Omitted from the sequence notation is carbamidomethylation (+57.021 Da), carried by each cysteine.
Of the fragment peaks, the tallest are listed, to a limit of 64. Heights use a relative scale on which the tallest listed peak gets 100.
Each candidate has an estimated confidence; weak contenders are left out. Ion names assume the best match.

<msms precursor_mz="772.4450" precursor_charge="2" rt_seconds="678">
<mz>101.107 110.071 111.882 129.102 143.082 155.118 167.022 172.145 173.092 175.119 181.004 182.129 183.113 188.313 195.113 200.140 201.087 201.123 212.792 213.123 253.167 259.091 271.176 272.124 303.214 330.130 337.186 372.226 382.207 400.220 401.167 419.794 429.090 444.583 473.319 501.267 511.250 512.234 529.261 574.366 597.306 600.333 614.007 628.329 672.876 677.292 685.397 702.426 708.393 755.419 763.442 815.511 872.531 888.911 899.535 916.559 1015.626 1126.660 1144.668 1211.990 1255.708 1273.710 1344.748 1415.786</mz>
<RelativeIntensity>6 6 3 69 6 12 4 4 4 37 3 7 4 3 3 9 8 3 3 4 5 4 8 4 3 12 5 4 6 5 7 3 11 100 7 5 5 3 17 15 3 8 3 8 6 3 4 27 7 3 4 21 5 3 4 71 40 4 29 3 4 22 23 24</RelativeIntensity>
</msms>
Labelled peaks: y1 175.119; y2 303.214; y4 473.319; y5 574.366; y6 702.426; y7 815.511; y8 916.559; y9 1015.626; y10 1144.668; y11 1273.710; y12 1344.748; y12 2+ 672.876; y13 1415.786; y13 2+ 708.393; b2 200.140; b3 271.176; b4 400.220; b5 529.261; b6 628.329; y8-NH3 899.535; y10-H2O 1126.660; y11-H2O 1255.708; b2-H2O 182.129; b2-NH3 183.113; b3-H2O 253.167; b4-H2O 382.207; b5-H2O 511.250; b5-NH3 512.234; a1 101.107; a2 172.145; a4 372.226; a5 501.267; a6 600.333; precursor-H2O 2+ 763.442; int(AA) 143.082; int(AE-CO) 173.092; int(AE) 201.087; int(VT) 201.123; int(EE) 259.091; int(AAE) 272.124; int(AEE) 330.130; int(AAEE) 401.167
Rank 1: KAAEEVTLQTGIKR
Match confidence: 99%
Mods: none; Molecular formula: C66H118N20O22; Monoisotopic mass: 1542.8730 Da; Explained intensity: 67%; Source protein: Methionine synthase (MTR, Q99707); Protein positions: 127-140; Organism: Homo sapiens; Measured neutral mass: 1542.875 Da; Residues the ladder does not order: G11-I12

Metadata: The sample originates from Homo sapiens. Conditions of this sample: clinical group: histologically normal; time: fetal; material: ovary; extract: basic reversed-phase peptide fractionation; method: basic reversed-phase fractionation, LTQ Orbitrap Velos; fraction: 16. The sample was digested using trypsin. MS2 fragmentation method: HCD.